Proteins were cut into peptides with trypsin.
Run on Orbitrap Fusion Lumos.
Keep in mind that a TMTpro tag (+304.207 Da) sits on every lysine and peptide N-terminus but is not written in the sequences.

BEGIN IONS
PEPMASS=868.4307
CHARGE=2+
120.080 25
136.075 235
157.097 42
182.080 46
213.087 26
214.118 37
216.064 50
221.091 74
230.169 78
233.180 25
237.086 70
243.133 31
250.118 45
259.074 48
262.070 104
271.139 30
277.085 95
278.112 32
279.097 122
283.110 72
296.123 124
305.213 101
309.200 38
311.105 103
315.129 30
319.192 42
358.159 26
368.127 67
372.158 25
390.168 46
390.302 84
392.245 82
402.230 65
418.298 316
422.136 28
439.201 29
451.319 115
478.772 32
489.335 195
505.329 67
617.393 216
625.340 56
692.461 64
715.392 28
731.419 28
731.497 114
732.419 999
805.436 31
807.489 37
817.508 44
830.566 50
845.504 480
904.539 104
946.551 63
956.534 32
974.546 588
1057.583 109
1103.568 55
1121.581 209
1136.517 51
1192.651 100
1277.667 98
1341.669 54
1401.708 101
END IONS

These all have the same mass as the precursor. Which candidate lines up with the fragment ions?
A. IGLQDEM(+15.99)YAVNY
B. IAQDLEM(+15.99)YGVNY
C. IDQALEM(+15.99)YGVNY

Option: B; peptide: IAQDLEM(+15.99)YGVNY.

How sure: 0.99
Peak labels: 182.08 is y1 | 296.12 is y2 | 418.30 is b1 | 489.34 is b2 | 617.39 is b3 | 732.42 is b4 | 845.50 is b5 | 974.55 is b6 | 1121.58 is b7 | 1341.67 is b9 | 278.11 is y2-H2O | 279.10 is y2-NH3 | 715.39 is b4-NH3 | 956.53 is b6-H2O | 1057.58 is b7-CH4SO | 1103.57 is b7-H2O | 1277.67 is b9-CH4SO | 390.30 is a1 | 817.51 is a5 | 946.55 is a6 | 157.10 is internal GV | 214.12 is internal VN | 221.09 is internal YG | 243.13 is internal LE | 259.07 is internal EM(+15.99)-H2O | 271.14 is internal GVN | 277.09 is internal EM(+15.99) | 283.11 is internal M(+15.99)Y-CO | 311.11 is internal M(+15.99)Y | 315.13 is internal AQD | 358.16 is internal DLE | 368.13 is internal M(+15.99)YG | 372.16 is internal LEM(+15.99)-H2O | 390.17 is internal LEM(+15.99) | 136.08 is Imm-Y | 305.21 is cleaved tag